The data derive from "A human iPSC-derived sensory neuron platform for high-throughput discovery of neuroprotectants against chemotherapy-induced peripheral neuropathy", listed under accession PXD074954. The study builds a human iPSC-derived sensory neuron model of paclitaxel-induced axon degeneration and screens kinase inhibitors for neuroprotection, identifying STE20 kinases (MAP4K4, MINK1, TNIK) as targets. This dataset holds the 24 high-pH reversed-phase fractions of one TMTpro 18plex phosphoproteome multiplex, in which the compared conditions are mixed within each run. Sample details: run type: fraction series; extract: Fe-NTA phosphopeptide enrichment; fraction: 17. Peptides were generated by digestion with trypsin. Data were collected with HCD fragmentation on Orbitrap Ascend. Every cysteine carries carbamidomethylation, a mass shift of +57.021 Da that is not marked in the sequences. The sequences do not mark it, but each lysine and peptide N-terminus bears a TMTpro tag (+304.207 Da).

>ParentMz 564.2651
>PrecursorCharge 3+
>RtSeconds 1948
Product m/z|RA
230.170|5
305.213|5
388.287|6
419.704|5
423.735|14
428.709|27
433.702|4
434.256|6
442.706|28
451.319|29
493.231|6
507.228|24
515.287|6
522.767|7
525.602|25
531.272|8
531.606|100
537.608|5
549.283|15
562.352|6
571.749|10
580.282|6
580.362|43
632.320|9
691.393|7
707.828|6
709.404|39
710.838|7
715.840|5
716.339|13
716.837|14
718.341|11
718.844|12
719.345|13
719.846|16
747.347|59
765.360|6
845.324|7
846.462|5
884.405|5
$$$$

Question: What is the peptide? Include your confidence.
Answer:
1. EDT[Phospho]DHEEK [almost certain]

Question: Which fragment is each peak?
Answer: 451.32: y1, 580.36: y2, 709.40: y3, 846.46: y4, 423.74: y4(2+), 434.26: b1, 549.28: b2, 845.32: b4, 562.35: y2-H2O, 691.39: y3-H2O, 522.77: y6-H3PO4(2+), 580.28: y7-H3PO4(2+), 531.27: b2-H2O, 632.32: b3-H3PO4, 747.35: b4-H3PO4, 884.41: b5-H3PO4, 442.71: b5-H3PO4(2+), 507.23: b6-H3PO4(2+), 531.61: precursor-H3PO4(3+), 305.21: cleaved tag

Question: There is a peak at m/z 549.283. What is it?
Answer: You are looking at b2 at m/z 549.283, which corresponds to the first 2 residues (ED), charge 1+.

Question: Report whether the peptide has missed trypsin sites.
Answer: Missed sites: 0.

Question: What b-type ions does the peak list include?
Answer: b1, b2 and b4.

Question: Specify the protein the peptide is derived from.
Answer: PC4 and SFRS1-interacting protein (PSIP1, O75475), residues 120 to 127.